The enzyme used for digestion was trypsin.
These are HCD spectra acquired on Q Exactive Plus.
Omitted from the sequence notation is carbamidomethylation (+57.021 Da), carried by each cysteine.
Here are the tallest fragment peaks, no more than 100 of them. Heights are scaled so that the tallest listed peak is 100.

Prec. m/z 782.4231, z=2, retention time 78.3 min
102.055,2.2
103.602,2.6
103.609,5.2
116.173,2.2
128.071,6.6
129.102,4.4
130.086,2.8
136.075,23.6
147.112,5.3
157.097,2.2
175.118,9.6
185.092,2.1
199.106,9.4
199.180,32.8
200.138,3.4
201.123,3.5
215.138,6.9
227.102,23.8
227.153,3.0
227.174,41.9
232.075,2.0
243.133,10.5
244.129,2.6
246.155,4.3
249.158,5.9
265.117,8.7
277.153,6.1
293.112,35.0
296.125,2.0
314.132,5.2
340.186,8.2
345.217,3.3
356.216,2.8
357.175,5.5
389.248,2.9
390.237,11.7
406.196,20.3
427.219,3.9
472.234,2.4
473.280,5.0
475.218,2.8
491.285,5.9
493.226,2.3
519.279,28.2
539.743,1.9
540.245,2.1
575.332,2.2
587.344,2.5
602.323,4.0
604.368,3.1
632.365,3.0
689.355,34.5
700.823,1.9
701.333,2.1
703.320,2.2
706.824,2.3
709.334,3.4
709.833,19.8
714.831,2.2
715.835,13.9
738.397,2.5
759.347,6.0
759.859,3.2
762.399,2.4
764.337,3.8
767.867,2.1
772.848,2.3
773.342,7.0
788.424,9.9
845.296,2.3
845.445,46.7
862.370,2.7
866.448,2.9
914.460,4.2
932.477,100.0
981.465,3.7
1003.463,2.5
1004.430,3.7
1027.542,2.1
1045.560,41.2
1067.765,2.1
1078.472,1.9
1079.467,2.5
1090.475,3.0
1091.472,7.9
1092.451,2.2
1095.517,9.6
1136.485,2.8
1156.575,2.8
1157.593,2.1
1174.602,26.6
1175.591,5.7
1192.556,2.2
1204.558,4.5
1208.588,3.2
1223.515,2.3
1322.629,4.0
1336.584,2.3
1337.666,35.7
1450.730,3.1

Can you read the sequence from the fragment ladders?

Precursor: m/z 782.4231; charge: 2+; neutral mass: 1562.832 Da.

Series: y; read from: C-terminus; start: water plus a proton (19.018):
y1 175.118: +156.100 = R
y2 246.155: +71.037 = A
y4 473.280: +227.125 = possibly A + R, or L/I + N, or Q + V
y5 602.323: +129.043 = E
y6 689.355: +87.032 = S
y7 788.424: +99.069 = V
y8 845.445: +57.021 = G
y9 932.477: +87.032 = S
y10 1045.560: +113.083 = L/I
y11 1174.602: +129.042 = E
y12 1337.666: +163.064 = Y
Taking the last y ion from MH+ leaves 226.17 = maybe L/I + L/I

Starting from a proton (1.007), the b series reads from the N-terminus:
b2 227.174: +226.167 = maybe L/I + L/I
b3 390.237: +163.063 = Y
b4 519.279: +129.042 = E
b5 632.365: +113.086 = L/I

These steps get as far as <226.167>YELSGVSE<227.125>AR, leaving the gaps open. Each L may be isoleucine.

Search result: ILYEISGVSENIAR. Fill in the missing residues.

226.167 Da is IL, whose residues add up to 226.168.
227.125 Da is NI, whose residues add up to 227.127.
Peptide mass: 1562.830 Da (calculated).

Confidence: very high, 99%
Ions assigned: y9 (932.477), y8 (845.445), b2 (227.174), y10 (1045.560), y12 (1337.666), int(YE) (293.112), y6 (689.355), a2 (199.180), b4 (519.279), y11 (1174.602), imm. Y (136.075), int(LYE) (406.196), b3 (390.237), y7 (788.424), y1 (175.118), int(YE-CO) (265.117), int(LY) (277.153), a4 (491.285), int(LY-CO) (249.158), y4 (473.280), int(GV-CO) (129.102), y2 (246.155), y9-H2O (914.460), y5 (602.323), int(IS) (201.123), a5 (604.368), b5 (632.365), int(SGV) (244.129), int(YEIS) (493.226), imm. E (102.055), int(GV) (157.097), y10-H2O (1027.542)
Probably mixed in: IENINDQYWTLR (2+), giving b2 (243.133), b3 (357.175), y3 (389.248), y4 (575.332), y6 (866.448), y8 (1095.517)